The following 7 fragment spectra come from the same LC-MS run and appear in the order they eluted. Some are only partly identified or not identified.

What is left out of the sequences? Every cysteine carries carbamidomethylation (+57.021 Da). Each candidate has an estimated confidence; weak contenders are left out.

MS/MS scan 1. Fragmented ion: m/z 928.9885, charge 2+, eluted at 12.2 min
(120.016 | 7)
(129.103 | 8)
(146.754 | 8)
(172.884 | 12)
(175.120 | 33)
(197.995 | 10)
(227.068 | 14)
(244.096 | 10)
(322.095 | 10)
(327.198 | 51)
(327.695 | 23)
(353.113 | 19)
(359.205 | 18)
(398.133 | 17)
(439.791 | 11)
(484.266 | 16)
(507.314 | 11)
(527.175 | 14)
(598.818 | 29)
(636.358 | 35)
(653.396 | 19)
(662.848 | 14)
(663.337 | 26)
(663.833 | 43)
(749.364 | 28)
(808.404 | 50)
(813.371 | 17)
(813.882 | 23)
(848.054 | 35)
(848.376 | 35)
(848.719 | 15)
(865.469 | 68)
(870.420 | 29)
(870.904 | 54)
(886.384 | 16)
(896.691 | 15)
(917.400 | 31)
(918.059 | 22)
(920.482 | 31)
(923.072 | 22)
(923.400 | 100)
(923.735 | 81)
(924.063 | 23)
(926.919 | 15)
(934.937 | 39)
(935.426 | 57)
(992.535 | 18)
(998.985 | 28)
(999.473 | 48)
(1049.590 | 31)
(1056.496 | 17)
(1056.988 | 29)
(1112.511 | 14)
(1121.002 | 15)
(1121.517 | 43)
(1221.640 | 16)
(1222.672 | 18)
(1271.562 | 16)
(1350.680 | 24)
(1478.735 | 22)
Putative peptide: KIHQEGDALPGHSKPSR, probability 0.90
PTMs: none | Protein: Lysine-rich nucleolar protein 1 (KNOP1, Q1ED39) | Residues: 217-233 | Species: Homo sapiens
Matched peaks: 175.120 [y1] | 244.096 [int(GDA)] | 359.205 [y3] | 507.314 [b4] | 636.358 [b5] | 808.404 [b7] | 865.469 [y8] | 920.482 [precursor-17^2] | 992.535 [b9] | 1049.590 [y10] | 1221.640 [y12] | 1350.680 [y13] | 1478.735 [y14]

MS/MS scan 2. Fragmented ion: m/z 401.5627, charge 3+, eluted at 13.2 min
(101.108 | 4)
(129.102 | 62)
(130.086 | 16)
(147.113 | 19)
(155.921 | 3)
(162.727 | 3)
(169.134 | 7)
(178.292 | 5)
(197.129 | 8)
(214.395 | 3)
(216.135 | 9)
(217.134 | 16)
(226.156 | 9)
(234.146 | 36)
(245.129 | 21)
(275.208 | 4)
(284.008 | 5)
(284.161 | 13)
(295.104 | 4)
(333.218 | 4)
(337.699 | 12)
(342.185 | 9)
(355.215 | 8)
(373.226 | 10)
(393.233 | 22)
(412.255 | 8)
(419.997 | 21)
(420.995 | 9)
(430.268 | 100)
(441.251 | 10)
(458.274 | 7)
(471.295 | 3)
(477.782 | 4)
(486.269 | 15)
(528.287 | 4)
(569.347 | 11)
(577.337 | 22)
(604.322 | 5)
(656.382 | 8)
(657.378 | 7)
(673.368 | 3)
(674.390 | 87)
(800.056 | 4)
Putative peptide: unknown

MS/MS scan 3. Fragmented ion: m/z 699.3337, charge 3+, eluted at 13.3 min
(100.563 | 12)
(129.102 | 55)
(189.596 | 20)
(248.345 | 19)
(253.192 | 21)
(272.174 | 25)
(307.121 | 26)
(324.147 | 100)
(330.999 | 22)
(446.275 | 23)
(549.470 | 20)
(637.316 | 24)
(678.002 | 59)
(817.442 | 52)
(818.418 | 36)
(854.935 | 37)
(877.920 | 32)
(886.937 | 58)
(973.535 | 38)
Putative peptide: WHHEEEKM(+15.99)GVLEEGGKGK, probability 0.60
Matched peaks: 129.102 [y1-18] | 324.147 [b2] | 446.275 [y5] | 678.002 [precursor-64^3] | 817.442 [y8] | 854.935 [y16-64^2] | 877.920 [y16-18^2] | 886.937 [y16^2] | 973.535 [y10]

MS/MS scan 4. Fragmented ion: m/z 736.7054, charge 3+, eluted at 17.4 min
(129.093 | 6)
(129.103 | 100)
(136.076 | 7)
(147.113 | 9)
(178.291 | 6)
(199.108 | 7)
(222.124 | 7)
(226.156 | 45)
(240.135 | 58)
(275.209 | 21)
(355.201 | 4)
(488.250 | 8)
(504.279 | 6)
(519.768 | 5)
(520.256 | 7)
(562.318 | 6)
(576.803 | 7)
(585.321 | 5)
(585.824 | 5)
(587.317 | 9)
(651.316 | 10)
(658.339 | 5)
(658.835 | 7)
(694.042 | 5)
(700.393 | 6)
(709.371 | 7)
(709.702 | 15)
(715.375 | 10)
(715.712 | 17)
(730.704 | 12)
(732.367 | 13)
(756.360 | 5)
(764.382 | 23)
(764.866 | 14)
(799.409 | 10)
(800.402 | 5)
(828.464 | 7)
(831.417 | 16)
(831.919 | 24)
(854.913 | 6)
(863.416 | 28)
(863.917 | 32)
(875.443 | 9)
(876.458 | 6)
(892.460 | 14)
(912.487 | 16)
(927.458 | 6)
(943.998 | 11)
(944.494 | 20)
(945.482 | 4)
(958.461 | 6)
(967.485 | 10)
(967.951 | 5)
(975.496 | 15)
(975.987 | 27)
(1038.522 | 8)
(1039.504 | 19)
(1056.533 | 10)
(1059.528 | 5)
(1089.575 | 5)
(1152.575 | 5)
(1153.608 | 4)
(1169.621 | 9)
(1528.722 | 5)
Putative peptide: EKPKPTPDYLM(+15.99)QLM(+15.99)NDKK, probability 0.99
PTMs: oxidation on M11 and oxidation on M14 | Protein: KH domain-containing RNA-binding protein QKI (QKI, Q96PU8) | Residues: 9-26 | Species: Homo sapiens
Matched peaks: 129.103 [y1-18] | 136.076 [imm(Y)] | 147.113 [y1] | 199.108 [int(PT)] | 226.156 [int(KP)] | 240.135 [b2-18] | 275.209 [y2] | 355.201 [b3] | 488.250 [y8-64^2] | 504.279 [y4] | 519.768 [b9-18^2] | 520.256 [y8^2] | 576.803 [b10-17^2] | 585.321 [b10^2] | 585.824 [b10^2+i] | 587.317 [y5-64] | 651.316 [y5] | 658.835 [b11^2] | 715.375 [precursor-64^3] | 715.712 [precursor-64^3+i] | 730.704 [precursor-18^3] | 828.464 [y7-64] | 831.417 [y14-64^2] | 831.919 [y14-64^2+i] | 854.913 [y14-17^2] | 863.416 [y14^2] | 863.917 [y14^2+i] | 875.443 [y7-17] | 876.458 [b8-17] | 892.460 [y7] | 927.458 [y15^2] | 958.461 [b16-18^2] | 967.485 [y16-17^2] | 975.496 [y8-64] | 975.987 [y16^2] | 1038.522 [b9-18] | 1039.504 [y8] | 1056.533 [b9] | 1152.575 [y9] | 1169.621 [b10]

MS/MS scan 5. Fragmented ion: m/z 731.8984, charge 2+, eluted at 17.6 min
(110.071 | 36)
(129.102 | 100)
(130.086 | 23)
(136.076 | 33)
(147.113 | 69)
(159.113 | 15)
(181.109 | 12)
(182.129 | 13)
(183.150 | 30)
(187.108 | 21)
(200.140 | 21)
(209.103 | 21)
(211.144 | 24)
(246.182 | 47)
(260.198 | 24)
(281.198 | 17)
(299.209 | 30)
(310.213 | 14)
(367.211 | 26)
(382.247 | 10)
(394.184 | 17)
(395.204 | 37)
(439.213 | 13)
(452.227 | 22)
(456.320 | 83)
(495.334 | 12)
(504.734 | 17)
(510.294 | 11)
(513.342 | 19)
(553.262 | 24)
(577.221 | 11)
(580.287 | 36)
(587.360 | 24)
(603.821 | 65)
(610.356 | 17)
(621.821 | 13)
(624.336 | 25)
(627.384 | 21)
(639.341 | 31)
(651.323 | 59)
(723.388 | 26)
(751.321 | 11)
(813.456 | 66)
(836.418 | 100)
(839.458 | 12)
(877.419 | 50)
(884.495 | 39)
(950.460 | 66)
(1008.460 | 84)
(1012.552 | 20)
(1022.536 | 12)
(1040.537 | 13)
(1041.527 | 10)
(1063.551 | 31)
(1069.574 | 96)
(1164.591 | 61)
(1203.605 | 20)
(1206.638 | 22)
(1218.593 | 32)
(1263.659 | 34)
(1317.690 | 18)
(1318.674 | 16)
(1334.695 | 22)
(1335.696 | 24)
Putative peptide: KAVTLNPDNSYIK, probability 0.99
PTMs: none | Protein: Interferon-induced protein with tetratricopeptide repeats 5 (IFIT5, Q13325) | Residues: 206-218 | Species: Homo sapiens
Matched peaks: 129.102 [y1-18] | 130.086 [y1-17] | 136.076 [imm(Y)] | 147.113 [y1] | 182.129 [b2-18] | 200.140 [b2] | 260.198 [y2] | 281.198 [b3-18] | 299.209 [b3] | 382.247 [b4-18] | 495.334 [b5-18] | 510.294 [y4] | 513.342 [b5] | 610.356 [b6-17] | 624.336 [y5] | 627.384 [b6] | 723.388 [precursor-17^2] | 836.418 [y7] | 839.458 [b8] | 950.460 [y8] | 1012.552 [a10] | 1022.536 [b10-18] | 1040.537 [b10] | 1063.551 [y9] | 1164.591 [y10] | 1203.605 [b11] | 1263.659 [y11] | 1334.695 [y12] | 1335.696 [y12+i]

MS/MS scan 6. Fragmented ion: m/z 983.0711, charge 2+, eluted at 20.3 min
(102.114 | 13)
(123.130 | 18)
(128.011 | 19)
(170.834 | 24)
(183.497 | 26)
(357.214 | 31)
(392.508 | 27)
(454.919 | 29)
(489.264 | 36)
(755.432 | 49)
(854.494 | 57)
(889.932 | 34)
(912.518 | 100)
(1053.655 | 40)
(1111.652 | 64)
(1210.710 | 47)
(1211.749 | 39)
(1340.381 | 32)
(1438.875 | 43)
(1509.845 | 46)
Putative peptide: KEVVAEVVKAPQVVAEAAK, probability 0.90
PTMs: none | Protein: H/ACA ribonucleoprotein complex subunit DKC1 (DKC1, O60832) | Residues: 425-443 | Species: Homo sapiens
Matched peaks: 357.214 [b3] | 489.264 [y5] | 755.432 [b7] | 854.494 [b8] | 912.518 [y9] | 1111.652 [y11] | 1210.710 [y12] | 1509.845 [y15]

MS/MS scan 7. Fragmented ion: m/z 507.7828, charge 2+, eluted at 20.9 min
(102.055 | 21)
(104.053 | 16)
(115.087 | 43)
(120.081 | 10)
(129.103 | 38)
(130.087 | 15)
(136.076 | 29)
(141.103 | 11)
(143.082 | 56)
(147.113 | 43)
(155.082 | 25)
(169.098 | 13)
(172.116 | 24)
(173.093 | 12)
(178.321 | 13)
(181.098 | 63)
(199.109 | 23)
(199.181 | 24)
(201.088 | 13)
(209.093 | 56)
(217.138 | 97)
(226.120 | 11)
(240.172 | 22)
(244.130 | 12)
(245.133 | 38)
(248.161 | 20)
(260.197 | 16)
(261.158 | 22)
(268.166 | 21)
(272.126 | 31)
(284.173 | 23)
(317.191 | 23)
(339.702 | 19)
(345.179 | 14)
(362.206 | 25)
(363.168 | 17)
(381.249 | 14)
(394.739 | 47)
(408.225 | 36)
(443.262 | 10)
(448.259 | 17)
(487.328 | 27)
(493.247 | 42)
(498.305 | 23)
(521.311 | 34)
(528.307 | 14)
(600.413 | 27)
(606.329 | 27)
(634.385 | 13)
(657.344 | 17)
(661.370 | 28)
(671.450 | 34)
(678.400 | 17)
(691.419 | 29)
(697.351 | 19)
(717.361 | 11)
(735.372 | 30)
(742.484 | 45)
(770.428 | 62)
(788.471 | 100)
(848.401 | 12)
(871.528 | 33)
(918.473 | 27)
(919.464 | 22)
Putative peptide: EPPGLIFNK, probability 0.99
PTMs: none | Protein: Surfeit locus protein 6 (SURF6, O75683) | Residues: 194-202 | Species: Homo sapiens
Matched peaks: 102.055 [a1] | 120.081 [imm(F)] | 129.103 [y1-18] | 130.087 [y1-17] | 147.113 [y1] | 199.109 [a2] | 209.093 [b2-18] | 244.130 [y2-17] | 261.158 [y2] | 268.166 [int(PGL)] | 363.168 [b4-18] | 381.249 [int(PGLI)] | 394.739 [y7^2] | 408.225 [y3] | 443.262 [y8^2] | 521.311 [y4] | 691.419 [y6] | 788.471 [y7]
Probably mixed in: AAEAAINILK (2+, m/z 507.30): 143.082 [b2] | 260.197 [y2] | 272.126 [b3] | 487.328 [y4] | 600.413 [y5] | 671.450 [y6] | 742.484 [y7] | 871.528 [y8]

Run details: The sample was taken from Homo sapiens. The study looks for proteins that preferentially bind internal N7-methylguanosine (m7G) in mRNA. Biotinylated in vitro transcribed RNA probes carrying unmodified G or m7G were incubated with HepG2 cell lysate, and the streptavidin pull-downs were analysed by gel-fractionated protein mass spectrometry, one sample per probe split into 10 gel bands. Sample conditions: strain: HepG2; material: cell lysate; extract: biotinylated RNA probe streptavidin pull-down; fraction: gel band 05. Proteolytic enzyme: trypsin. Instrument for these spectra: Orbitrap Fusion Lumos.